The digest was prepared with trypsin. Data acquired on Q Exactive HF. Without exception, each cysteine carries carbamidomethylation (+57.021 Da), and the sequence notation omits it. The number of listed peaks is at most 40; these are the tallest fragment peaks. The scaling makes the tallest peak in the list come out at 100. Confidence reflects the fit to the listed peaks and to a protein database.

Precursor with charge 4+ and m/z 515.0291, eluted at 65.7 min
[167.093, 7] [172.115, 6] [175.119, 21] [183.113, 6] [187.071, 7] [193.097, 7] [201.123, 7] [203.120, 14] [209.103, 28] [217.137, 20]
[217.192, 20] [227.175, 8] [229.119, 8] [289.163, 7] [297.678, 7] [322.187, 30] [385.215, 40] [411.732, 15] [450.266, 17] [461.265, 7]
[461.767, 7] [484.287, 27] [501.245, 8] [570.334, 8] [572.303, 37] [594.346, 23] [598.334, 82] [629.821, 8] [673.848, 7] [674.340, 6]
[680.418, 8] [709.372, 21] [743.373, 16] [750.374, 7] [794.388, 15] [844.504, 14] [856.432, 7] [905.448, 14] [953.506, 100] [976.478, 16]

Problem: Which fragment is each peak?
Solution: 175.119 (y1); 501.245 (y3); 743.373 (y5); 953.506 (y7); 673.848 (y11^2); 385.215 (b3); 484.287 (b4); 598.334 (b5); 629.821 (y10-17^2); 570.334 (a5); 201.123 (internal LD-28); 227.175 (internal II); 229.119 (internal LD)

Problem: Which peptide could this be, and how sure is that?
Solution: RLDVNIAQGHPIIEYYR
ID confidence: very strong
Also possible: none close

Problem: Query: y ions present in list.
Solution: y1, y3, y5, y7 and y11.

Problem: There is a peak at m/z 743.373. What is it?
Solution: mz=743.373; ion=y5; description=the last 5 residues (IEYYR), charge 1+